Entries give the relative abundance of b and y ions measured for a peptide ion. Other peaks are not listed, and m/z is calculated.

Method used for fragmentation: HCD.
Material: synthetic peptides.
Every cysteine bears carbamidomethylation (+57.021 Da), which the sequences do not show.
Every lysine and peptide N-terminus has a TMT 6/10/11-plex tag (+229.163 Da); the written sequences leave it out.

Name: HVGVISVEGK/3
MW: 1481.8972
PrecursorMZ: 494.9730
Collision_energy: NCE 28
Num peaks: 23
217.152 1 y2 2+
262.163 10 b3 2+
281.674 2 y3 2+
311.697 37 b4 2+
331.208 4 y4 2+
367.229 6 b1
368.239 26 b5 2+
374.724 1 y5 2+
376.276 10 y1
411.755 40 b6 2+
433.297 88 y2
461.290 2 b7 2+
466.298 5 b2
523.319 19 b3
525.811 9 b8 2+
562.340 100 y3
622.387 52 b4
661.408 20 y4
735.471 17 b5
748.440 35 y5
822.503 10 b6
861.524 2 y6
921.572 2 b7

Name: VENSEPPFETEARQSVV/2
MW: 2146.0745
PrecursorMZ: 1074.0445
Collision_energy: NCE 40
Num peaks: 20
329.239 49 b1
458.281 48 b2
572.324 38 b3
588.346 7 y5
659.356 67 b4
680.349 4 y12 2+
788.399 100 b5
858.426 4 b13 2+
885.452 14 b6
889.474 23 y8
1018.516 8 y9
1129.573 7 b8
1165.585 7 y10
1258.615 6 b9
1262.638 19 y11
1359.663 74 b10
1488.706 5 b11
1575.765 4 y14
1689.808 5 y15
1818.850 3 y16

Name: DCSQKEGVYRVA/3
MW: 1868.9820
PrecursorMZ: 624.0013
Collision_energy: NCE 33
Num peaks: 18
189.123 12 y2
345.197 51 b1
505.228 13 b2
508.288 12 y4
539.292 43 b5 2+
575.843 13 y8 2+
592.260 12 b3
603.813 80 b6 2+
607.356 2 y5
632.324 88 b7 2+
639.872 11 y9 2+
664.378 50 y6
681.858 99 b8 2+
683.388 13 y10 2+
720.318 8 b4
763.403 100 y11 2+
793.420 14 y7
841.440 2 b10 2+

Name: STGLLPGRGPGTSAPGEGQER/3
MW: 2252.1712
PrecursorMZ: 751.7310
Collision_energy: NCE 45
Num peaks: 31
175.119 76 y1
304.162 7 y2
317.202 21 b1
386.683 2 y7 2+
418.250 11 b2
432.220 4 y3
475.271 60 b3
489.242 45 y4
506.311 5 b8 2+
588.355 100 b4
618.284 5 y5
675.306 14 y6
701.440 61 b5
705.899 12 b13 2+
741.417 8 b14 2+
772.358 46 y7
776.877 7 y16 2+
818.454 4 b16 2+
843.396 14 y8
855.514 6 b7
882.976 3 b17 2+
911.486 2 b18 2+
918.472 3 y19 2+
930.428 21 y9
968.995 2 y20 2+
975.516 2 b19 2+
1031.475 7 y10
1040.037 3 b20 2+
1088.497 10 y11
1185.549 17 y12
1242.571 24 y13

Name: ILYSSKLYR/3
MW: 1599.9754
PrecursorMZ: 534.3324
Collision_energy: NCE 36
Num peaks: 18
175.119 63 y1
338.182 5 y2
343.254 31 b1
451.266 6 y3
456.338 35 b2
491.798 5 y6 2+
573.329 22 y7 2+
575.865 100 b6 2+
619.402 22 b3
629.871 65 y8 2+
632.407 64 b7 2+
706.434 9 b4
713.939 47 b8 2+
793.466 5 b5
895.556 5 y5
982.588 18 y6
1145.652 19 y7
1258.736 17 y8

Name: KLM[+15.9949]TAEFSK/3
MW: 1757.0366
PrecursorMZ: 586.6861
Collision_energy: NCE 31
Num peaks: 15
294.218 19 b1 2+
305.692 6 y3 2+
350.760 36 b2 2+
376.276 94 y1
424.277 45 b3 2+
463.308 65 y2
474.801 38 b4 2+
510.320 58 b5 2+
574.841 97 b6 2+
610.376 100 y3
648.375 38 b7 2+
691.891 16 b8 2+
739.419 50 y4
810.456 44 y5
911.504 24 y6

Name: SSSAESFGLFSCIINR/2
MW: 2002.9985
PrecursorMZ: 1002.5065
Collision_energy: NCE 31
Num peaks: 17
175.119 75 y1
317.202 50 b1
404.234 25 b2
491.266 50 b3
562.303 50 b4
691.346 100 b5
762.393 50 y6
778.378 50 b6
909.461 50 y7
925.446 50 b7
982.468 50 b8
1079.567 75 y9
1095.552 75 b9
1226.635 25 y10
1242.620 50 b10
1313.667 75 y11
1442.710 25 y12

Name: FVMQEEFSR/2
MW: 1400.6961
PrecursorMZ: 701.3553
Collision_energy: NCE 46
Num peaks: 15
175.119 71 y1
262.151 16 y2
334.156 2 y5 2+
377.239 100 b1
409.219 30 y3
476.307 92 b2
538.262 17 y4
607.348 60 b3
667.305 7 y5
735.406 37 b4
795.363 4 y6
864.449 22 b5
926.404 9 y7
993.491 6 b6
1025.472 8 y8

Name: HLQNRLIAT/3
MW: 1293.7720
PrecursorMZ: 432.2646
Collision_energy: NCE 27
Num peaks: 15
120.066 33 y1
184.118 2 b1 2+
191.103 10 y2
240.660 2 b2 2+
304.690 5 b3 2+
367.229 21 b1
439.762 26 b5 2+
480.313 8 b2
496.304 51 b6 2+
552.846 100 b7 2+
573.372 1 y5
588.364 85 b8 2+
608.372 2 b3
687.415 12 y6
815.473 6 y7

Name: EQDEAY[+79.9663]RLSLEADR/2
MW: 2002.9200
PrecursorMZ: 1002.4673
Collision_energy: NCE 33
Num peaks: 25
175.119 100 y1
290.146 4 y2
359.213 19 b1
361.183 24 y3
487.271 9 b2
490.226 9 y4
602.298 72 b3
603.310 16 y5
690.342 6 y6
701.822 6 y11 2+
731.341 11 b4
802.378 4 b5
803.426 7 y7
822.379 6 b11 2+
823.365 3 y13 2+
857.898 4 b12 2+
915.411 45 b13 2+
1201.509 2 b7
1202.557 3 y9
1273.594 5 y10
1314.593 2 b8
1402.636 11 y11
1514.709 3 b10
1643.752 6 b11
1829.816 19 b13

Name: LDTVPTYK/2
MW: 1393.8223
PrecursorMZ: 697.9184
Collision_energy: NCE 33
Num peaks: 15
343.254 28 b1
369.223 2 y4 2+
376.276 32 y1
458.281 70 b2
539.339 15 y2
559.329 51 b3
640.387 14 y3
658.397 60 b4
737.440 100 y4
755.450 1 b5
836.508 7 y5
856.498 3 b6
937.556 12 y6
1019.561 2 b7
1052.583 8 y7